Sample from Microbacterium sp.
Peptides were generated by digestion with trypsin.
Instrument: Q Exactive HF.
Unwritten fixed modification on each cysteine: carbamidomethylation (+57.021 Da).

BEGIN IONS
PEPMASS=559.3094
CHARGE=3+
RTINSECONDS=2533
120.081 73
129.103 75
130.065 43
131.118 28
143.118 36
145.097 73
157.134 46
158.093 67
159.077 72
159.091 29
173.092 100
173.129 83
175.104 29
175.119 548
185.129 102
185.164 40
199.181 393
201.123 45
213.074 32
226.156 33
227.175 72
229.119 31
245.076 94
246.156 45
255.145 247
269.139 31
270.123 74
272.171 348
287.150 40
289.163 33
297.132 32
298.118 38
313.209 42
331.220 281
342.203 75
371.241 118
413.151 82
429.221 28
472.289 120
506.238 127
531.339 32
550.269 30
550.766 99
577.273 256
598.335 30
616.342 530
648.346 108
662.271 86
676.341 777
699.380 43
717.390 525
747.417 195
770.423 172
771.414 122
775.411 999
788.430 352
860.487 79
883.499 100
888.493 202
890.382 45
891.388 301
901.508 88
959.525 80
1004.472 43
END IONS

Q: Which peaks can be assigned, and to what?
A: 175.119 y(1) +R, 272.171 y(2) +P, 371.241 y(3) +V, 472.289 y(4) +T, 616.342 y(6) +GS, 717.390 y(7) +T, 788.430 y(8) +A, 901.508 y(9) +I, 506.238 b(4), 577.273 b(5) +A, 676.341 b(6) +V, 775.411 b(7) +V, 888.493 b(8) +I, 959.525 b(9) +A, 158.093 y(1)-NH3, 255.145 y(2)-NH3, 598.335 y(6)-H2O, 699.380 y(7)-H2O, 770.423 y(8)-H2O, 883.499 y(9)-H2O, 648.346 a(6), 747.417 a(7), 145.097 AT-CO internal, 157.134 IA-CO internal, 159.077 TG internal, 173.092 AT internal, 173.129 TV-CO internal, 185.129 IA internal, 201.123 TV internal

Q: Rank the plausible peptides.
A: ARYDAVVIATGSTVPR [99%]